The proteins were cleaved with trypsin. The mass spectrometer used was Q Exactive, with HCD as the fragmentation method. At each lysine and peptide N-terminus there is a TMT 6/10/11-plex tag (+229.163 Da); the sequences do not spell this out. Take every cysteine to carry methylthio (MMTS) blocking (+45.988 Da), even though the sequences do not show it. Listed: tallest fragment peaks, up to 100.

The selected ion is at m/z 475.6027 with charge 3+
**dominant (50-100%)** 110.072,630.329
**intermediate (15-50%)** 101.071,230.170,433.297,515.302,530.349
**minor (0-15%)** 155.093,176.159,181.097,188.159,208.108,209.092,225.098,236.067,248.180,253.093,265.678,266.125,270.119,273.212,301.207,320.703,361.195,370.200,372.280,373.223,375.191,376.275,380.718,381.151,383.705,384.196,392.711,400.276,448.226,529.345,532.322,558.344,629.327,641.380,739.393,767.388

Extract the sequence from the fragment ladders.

Charge 3+ and m/z 475.6027 put the neutral mass of the precursor at 1423.786 Da.

Stepping through the y ions from the C-terminus, beginning from water plus a proton (19.018):
y1 376.275: +357.257 = K(+229.16)
y2 433.297: +57.022 = G
y3 530.349: +97.052 = P
What is left from the last y ion to MH+: 894.44 = residues left unassigned

b series, N-terminal end first, starting from the mass of a proton (1.007):
b1 301.207: +300.200 = A with the terminal +229.16
b2 400.276: +99.069 = V
b3 515.302: +115.026 = D
b4 630.329: +115.027 = D
b5 767.388: +137.059 = H

Joining the ladders at b 767.388 and y 530.349: 128.06 = Q

We match the spectrum to AVDDHQPGK, calculated mass 1423.783 Da.

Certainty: high, 99%
Matched peaks: 376.275 = y1, 433.297 = y2, 530.349 = y3, 265.678 = y3 2+, 301.207 = b1, 400.276 = b2, 515.302 = b3, 630.329 = b4, 767.388 = b5, 384.196 = b5 2+, 448.226 = b6 2+, 641.380 = y4-NH3, 375.191 = b5-H2O 2+, 273.212 = a1, 372.280 = a2, 739.393 = a5, 225.098 = internal DH-CO, 253.093 = internal DH, 266.125 = internal HQ, 381.151 = internal DHQ, 101.071 = Q immonium, 110.072 = H immonium, 230.170 = cleaved tag